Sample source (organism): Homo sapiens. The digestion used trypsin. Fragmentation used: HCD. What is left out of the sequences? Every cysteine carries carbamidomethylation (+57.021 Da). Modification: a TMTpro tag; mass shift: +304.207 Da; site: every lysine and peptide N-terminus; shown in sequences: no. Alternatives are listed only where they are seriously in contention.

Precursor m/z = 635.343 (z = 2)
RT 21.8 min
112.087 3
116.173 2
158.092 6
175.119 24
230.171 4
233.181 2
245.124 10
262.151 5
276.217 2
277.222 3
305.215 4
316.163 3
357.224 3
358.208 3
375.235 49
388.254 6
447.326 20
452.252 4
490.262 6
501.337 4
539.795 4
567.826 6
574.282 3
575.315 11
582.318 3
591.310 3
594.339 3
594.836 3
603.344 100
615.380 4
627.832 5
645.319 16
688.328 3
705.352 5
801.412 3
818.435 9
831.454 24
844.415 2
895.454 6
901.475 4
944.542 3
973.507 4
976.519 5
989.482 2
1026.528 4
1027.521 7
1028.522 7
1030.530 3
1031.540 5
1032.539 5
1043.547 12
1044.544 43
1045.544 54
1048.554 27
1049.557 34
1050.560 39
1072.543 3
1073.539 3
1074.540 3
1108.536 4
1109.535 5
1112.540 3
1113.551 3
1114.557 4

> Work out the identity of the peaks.
* 175.119 = y1
* 262.151 = y2
* 375.235 = y3
* 490.262 = y4
* 591.310 = y5
* 705.352 = y6
* 818.435 = y7
* 452.252 = b1
* 895.454 = b5
* 158.092 = y1-NH3
* 245.124 = y2-NH3
* 357.224 = y3-H2O
* 358.208 = y3-NH3
* 574.282 = y5-NH3
* 688.328 = y6-NH3
* 801.412 = y7-NH3
* 501.337 = b2-CH4SO
* 615.380 = b3-CH4SO
* 831.454 = b5-CH4SO
* 944.542 = b6-CH4SO
* 603.344 = p-CH4SO(2+)
* 112.087 = Imm-R-NH3
* 305.215 = whole tag

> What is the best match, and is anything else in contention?
M(ox)INTDLSR (0.99)

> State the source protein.
Large ribosomal subunit protein uL4 (RPL4, P36578), residues 284 to 291.